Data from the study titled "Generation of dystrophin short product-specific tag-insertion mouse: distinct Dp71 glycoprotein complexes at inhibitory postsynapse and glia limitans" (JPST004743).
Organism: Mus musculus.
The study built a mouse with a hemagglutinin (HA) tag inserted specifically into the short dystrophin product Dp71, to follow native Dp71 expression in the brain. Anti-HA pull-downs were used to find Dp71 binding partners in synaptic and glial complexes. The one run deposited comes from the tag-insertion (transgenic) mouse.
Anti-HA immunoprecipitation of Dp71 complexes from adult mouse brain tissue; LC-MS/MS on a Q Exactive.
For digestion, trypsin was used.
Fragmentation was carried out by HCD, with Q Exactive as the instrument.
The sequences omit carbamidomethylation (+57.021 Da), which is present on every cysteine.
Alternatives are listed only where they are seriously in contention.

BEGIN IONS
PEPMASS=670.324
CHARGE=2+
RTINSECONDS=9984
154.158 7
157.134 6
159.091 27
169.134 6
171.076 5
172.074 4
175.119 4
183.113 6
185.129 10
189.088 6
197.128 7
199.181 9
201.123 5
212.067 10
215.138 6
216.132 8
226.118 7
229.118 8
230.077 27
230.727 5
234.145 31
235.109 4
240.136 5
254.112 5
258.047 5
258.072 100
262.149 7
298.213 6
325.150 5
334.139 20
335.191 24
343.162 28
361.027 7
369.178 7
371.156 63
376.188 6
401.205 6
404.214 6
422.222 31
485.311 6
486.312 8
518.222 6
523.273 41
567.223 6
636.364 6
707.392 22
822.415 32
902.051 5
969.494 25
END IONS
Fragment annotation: internal AI-CO at 157.134, internal TS-H2O at 171.076, internal AI at 185.129, internal TS at 189.088, internal IT-H2O at 197.128, internal DL-CO at 201.123, internal IT at 215.138, y_2-H2O at 216.132, internal DL at 229.118, a_3 at 230.077, y_2 at 234.145, b_3 at 258.072, internal FDA at 334.139, y_3 at 335.191, a_4 at 343.162, b_4 at 371.156, internal DLF at 376.188, internal DAIT at 401.205, y_4-H2O at 404.214, y_4 at 422.222, b_5 at 518.222, y_5 at 523.273, y_6 at 636.364, y_7 at 707.392, y_8 at 822.415, y_9 at 969.494
Top candidate: [+27.9949]-GGDLFDAITSTSK
Chance of being right: 90%
Alternatives: none found
Formula: C57H90N14O23
Calculated mass: 1338.6303 Da
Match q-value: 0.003
Source protein: Serine/threonine-protein kinase DCLK1 (Dclk1, Q9JLM8)
Location: 486-498
Taxon: Mus musculus
Precursor neutral mass: 1338.633 Da